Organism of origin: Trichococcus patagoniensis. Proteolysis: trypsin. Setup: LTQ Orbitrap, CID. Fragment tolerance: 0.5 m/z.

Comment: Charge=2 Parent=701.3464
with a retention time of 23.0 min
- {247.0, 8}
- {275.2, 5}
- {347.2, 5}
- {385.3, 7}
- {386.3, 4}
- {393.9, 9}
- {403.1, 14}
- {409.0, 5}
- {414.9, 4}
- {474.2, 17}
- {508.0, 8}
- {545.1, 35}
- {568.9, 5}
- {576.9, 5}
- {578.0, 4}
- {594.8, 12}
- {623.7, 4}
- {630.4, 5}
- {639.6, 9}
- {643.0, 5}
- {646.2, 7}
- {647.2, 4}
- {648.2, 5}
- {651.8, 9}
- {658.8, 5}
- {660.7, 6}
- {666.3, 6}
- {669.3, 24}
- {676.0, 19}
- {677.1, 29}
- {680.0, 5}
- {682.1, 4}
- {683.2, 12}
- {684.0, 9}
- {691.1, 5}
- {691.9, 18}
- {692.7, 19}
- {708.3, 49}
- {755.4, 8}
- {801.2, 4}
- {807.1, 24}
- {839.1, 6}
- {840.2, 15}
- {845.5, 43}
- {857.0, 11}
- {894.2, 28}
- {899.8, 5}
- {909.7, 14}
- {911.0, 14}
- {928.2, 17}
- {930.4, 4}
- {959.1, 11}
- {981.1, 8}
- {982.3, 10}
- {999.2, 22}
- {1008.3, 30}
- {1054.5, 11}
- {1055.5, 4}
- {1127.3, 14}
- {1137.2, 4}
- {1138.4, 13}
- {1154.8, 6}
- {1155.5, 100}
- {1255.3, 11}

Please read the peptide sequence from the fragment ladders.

Since the precursor at m/z 701.3464 has charge 2+, its neutral mass is 1400.678 Da.

y ladder from the C-terminus, baseline water + proton = 19.018:
y ion 403.1: +384.1 = a gap that this step does not resolve
y ion 474.2: +71.1 = A
y ion 545.1: +70.9 = A
y ion 708.3: +163.2 = Y
y ion 807.1: +98.8 = V
y ion 894.2: +87.1 = S
y ion 1008.3: +114.1 = N
y ion 1155.5: +147.2 = F
The whole peptide (MH+) lies 246.2 above the last y ion, matching a gap that fits D + M, or F + V, or M(+15.99) + V (order open)

b series, N-terminal residue first, counted from a proton (1.007):
b2 247.0: +246.0 = a gap that fits D + M, or F + V, or M(+15.99) + V (order open)
b3 393.9: +146.9 = F
b4 508.0: +114.1 = N
b5 594.8: +86.8 = S
b7 857.0: +262.2 = a gap that fits D + F, or D + M(+15.99), or M + M, or V + Y (order open)
b8 928.2: +71.2 = A
b9 999.2: +71.0 = A
b10 1127.3: +128.1 = K/Q
b11 1255.3: +128.0 = K/Q
Subtracting water and the last b ion from MH+: 128.4 = K/Q

Combined: <246.0>FNSVYAA(K/Q)(K/Q)(K/Q). These steps give only the mass of each gap.

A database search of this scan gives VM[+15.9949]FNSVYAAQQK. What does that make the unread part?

246.0 = VM[+15.9949] (calculated 246.104)
Whole peptide: calculated 1400.676 Da, measured 1400.678.

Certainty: almost certain
What each peak is: 1155.5 [y10] | 708.3 [y6] | 545.1 [y5] | 1008.3 [y9] | 677.1 [b6-NH3] | 894.2 [y8] | 807.1 [y7] | 999.2 [b9] | 676.0 [b6-H2O] | 928.2 [b8] | 474.2 [y4] | 840.2 [b7-NH3] | 403.1 [y3] | 1127.3 [b10] | 1138.4 [y10-NH3] | 594.8 [b5] | 1255.3 [b11] | 857.0 [b7] | 982.3 [b9-NH3] | 393.9 [b3] | 651.8 [y11²⁺] | 247.0 [b2] | 508.0 [b4] | 981.1 [b9-H2O] | 839.1 [b7-H2O] | 576.9 [b5-H2O] | 691.1 [y6-NH3]